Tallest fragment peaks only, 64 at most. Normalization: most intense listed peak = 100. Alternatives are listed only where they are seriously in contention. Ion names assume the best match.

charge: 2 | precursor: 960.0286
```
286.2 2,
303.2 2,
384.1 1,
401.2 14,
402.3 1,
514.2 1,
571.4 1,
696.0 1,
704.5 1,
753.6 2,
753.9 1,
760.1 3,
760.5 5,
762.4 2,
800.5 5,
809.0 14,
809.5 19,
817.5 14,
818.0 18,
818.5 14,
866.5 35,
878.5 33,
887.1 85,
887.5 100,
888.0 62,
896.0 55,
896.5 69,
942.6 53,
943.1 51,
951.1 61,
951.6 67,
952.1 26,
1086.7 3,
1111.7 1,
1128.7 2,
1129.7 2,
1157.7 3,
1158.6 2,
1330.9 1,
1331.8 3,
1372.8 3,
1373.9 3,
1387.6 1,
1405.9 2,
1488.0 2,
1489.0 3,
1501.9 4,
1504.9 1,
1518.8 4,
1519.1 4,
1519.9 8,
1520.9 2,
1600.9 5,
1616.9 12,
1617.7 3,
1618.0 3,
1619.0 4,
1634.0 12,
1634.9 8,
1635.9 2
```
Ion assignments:
y9	1157.7
y12 +ITF	1518.8
y12 2+	760.1
y13 +D	1634.0
y13 2+	817.5
b3 +RED	401.2
b6 +ITF	762.4
b9 +PIR	1128.7
b13	1616.9
b14 2+ +R	887.1
y12-NH3	1501.9
p-H2O 2+	951.1
b3 isotope	402.3
b9 isotope	1129.7
y9 isotope	1158.6
b13 isotope	1617.7
y13 isotope	1634.9
Rank 1: REDITFPIRPYVERK (99%)
Calculated mass: 1918.0425 Da
Matched intensity: 25%
Backbone bonds with an ion: 6 of 14
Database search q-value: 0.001
Neutral mass: 1918.043 Da
Stretches of unproven order: R1-E2, I4-F6, P7-R9, P10-E13

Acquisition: Origin (species): Acidithiobacillus caldus. Recorded for this sample: material: planktonic cells. Enzymatic digestion was performed using trypsin. Spectra from LTQ Orbitrap Elite. Fragments were measured at unit resolution, so match them within 0.5 m/z.